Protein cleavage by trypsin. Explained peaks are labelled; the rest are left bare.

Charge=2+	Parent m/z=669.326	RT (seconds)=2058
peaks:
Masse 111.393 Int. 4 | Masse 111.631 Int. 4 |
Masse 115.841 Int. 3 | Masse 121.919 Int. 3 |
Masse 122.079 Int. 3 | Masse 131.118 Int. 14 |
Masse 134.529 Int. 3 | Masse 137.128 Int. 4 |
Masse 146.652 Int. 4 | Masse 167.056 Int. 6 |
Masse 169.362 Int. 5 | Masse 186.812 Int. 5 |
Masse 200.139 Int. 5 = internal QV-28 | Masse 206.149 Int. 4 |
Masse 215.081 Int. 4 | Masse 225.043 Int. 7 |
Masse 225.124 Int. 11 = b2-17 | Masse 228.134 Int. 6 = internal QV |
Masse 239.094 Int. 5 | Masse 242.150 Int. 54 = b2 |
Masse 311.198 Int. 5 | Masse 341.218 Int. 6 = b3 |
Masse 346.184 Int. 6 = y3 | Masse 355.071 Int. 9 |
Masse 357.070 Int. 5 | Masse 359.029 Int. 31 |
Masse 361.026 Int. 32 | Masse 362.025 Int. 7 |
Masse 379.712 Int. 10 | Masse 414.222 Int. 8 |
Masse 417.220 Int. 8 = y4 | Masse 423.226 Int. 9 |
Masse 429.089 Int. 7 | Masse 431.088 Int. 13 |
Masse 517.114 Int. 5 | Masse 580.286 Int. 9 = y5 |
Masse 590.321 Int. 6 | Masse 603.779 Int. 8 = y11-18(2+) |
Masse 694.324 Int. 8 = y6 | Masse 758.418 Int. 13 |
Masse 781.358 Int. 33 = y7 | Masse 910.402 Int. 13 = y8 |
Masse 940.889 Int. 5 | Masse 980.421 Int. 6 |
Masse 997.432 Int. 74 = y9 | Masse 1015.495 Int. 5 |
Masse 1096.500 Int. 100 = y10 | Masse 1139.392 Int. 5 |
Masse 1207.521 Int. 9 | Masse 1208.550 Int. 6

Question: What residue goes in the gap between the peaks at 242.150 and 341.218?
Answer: The separation is 99.068, consistent with valine (V) at residue mass 99.068.

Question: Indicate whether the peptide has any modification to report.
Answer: No, nothing to report.

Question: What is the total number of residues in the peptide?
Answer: The peptide has 12 residues.

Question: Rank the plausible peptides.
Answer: IQVSESNYAGNR (very high, 99%)

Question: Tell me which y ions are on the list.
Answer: y3, y4, y5, y6, y7, y8, y9 and y10.

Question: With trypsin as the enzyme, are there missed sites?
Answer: Missed sites: 0.

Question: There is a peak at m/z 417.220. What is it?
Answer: Ion: y4. m/z: 417.220. Corresponds to the last 4 residues (AGNR), charge 1+.

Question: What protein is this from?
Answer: Peptidoglycan hydrolase PcsB (pcsB, A0A0H2US70), residues 356 to 367.